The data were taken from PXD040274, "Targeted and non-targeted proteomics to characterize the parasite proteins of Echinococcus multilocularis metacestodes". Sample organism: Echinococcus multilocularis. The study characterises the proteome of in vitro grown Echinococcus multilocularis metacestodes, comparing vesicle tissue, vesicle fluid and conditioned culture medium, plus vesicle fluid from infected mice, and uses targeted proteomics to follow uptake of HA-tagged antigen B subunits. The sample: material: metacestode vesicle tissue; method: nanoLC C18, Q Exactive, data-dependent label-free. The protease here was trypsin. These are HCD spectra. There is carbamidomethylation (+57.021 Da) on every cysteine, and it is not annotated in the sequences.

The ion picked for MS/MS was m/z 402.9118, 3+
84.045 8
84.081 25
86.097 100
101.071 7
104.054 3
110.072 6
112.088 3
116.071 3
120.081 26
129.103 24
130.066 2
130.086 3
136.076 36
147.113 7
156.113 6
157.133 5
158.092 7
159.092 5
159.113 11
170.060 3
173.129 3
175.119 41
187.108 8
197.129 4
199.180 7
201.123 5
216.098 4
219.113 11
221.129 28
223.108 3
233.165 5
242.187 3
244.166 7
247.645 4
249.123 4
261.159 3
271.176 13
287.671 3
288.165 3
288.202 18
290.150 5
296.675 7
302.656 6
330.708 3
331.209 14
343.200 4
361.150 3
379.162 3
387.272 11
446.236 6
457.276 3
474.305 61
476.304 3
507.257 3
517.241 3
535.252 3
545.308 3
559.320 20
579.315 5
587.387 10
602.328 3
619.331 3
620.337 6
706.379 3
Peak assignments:
y1: 175.119
y2: 288.202
y3: 387.272
y4: 474.305
y5: 587.387
b2: 242.187
b4: 457.276
b5: 620.337
y1-NH3: 158.092
y2-NH3: 271.176
b5-H2O: 602.328
SV-CO internal: 159.113
IS-CO internal: 173.129
SV internal: 187.108
IS internal: 201.123
QS internal: 216.098
QSY-H2O internal: 361.150
QSY internal: 379.162
KQSY internal: 507.257
immonium Q-NH3: 84.045
immonium K-NH3: 84.081
immonium L/I: 86.097
immonium Q: 101.071
immonium R-NH3: 112.088
immonium Y: 136.076
Top hit: LKQSYISVLR
Conf.: confident
Modifications: none; Molecular formula: C55H95N15O15; Monoisotopic mass: 1205.7132 Da; Precursor error: +0.3 ppm; Species: Echinococcus multilocularis; Stretches of unproven order: L1-K2, Q3-S4